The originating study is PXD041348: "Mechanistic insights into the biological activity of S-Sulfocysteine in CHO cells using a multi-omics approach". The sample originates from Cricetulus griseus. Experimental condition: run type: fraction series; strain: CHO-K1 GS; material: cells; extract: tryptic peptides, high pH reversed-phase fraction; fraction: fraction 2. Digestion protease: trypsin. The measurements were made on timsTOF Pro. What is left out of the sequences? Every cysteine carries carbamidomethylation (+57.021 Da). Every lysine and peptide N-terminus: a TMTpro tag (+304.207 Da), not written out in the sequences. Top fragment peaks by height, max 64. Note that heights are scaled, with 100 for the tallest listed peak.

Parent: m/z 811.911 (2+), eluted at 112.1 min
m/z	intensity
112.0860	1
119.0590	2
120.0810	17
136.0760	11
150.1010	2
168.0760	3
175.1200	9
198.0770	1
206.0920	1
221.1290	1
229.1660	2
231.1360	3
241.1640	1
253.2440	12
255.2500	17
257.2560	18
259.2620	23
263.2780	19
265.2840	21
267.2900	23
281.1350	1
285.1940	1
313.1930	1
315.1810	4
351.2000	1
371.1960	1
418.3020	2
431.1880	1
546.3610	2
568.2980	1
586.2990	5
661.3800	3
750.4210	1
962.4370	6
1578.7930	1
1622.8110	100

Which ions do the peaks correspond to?
175.12 (y1); 586.30 (y4); 962.44 (y7); 418.30 (b1); 546.36 (b2); 661.38 (b3); 568.30 (y4-H2O); 1622.81 (precursor); 112.09 (Imm-R-NH3); 120.08 (Imm-F); 136.08 (Imm-Y)

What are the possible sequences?
IQDFNDTFYR
Confidence: confident

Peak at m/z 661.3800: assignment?
The signal at m/z 661.3800 is annotated b3: the first 3 residues (IQD), charge 1+.

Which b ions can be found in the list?
b1, b2 and b3.

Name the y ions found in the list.
y1, y4 and y7.

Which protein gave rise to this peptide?
NEDD8-activating enzyme E1 catalytic subunit (Uba3, A0A8C2MVW7), residues 148 to 157.